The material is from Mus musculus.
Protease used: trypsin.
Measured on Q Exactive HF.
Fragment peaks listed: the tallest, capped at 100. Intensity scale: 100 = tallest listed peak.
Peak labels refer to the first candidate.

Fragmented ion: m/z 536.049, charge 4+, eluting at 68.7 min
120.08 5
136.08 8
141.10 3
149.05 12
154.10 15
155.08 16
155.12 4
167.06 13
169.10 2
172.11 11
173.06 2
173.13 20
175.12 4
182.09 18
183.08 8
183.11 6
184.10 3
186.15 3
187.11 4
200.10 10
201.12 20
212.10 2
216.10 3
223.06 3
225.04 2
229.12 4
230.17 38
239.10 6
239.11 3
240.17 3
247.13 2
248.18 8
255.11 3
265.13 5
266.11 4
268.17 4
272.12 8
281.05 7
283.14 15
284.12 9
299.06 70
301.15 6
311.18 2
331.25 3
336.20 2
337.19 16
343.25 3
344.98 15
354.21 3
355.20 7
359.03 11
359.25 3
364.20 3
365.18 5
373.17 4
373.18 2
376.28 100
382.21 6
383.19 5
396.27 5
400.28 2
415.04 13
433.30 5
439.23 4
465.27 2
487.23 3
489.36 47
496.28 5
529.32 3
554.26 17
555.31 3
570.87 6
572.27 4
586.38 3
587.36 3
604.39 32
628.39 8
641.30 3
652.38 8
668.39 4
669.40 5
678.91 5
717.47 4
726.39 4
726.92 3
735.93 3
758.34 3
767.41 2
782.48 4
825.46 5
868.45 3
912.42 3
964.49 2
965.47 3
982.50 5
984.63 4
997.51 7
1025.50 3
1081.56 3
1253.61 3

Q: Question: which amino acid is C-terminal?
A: It is lysine (K).

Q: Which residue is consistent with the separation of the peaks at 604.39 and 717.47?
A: Subtraction gives 113.08, which matches the residue mass of leucine or isoleucine (L/I) (113.08).

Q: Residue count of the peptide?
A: It contains 18 residues.

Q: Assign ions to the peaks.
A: 376.28: y1 +K(tmt), 489.36: y2 +L, 604.39: y3 +D, 717.47: y4 +L, 984.63: y7 +PGL, 570.87: y8²⁺ +R, 628.39: y9²⁺ +D, 678.91: y10²⁺ +T, 735.93: y11²⁺ +N, 200.10: b2 +QA, 301.15: b3 +T, 572.27: b6 +VGD, 359.25: y1-NH3, 586.38: y3-H2O, 587.36: y3-NH3, 726.92: y11-H2O²⁺, 182.09: b2-H2O, 183.08: b2-NH3, 283.14: b3-H2O, 284.12: b3-NH3, 382.21: b4-H2O, 383.19: b4-NH3, 439.23: b5-H2O, 554.26: b6-H2O, 172.11: a2, 268.17: internal-PGL, 272.12: internal-VGD, 311.18: internal-RPG, 373.17: internal-TVGD, 373.18: internal-TDR, 487.23: internal-NTDR, 496.28: internal-PGLLD, 230.17: intact tag

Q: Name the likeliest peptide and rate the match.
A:
  QATVGDVNTDRPGLLDLK(tmt): 0.99

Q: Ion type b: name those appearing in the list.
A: b2, b3 and b6.

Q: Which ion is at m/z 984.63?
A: m/z 984.63 = y7; the last 7 residues (PGLLDLK), charge 1+.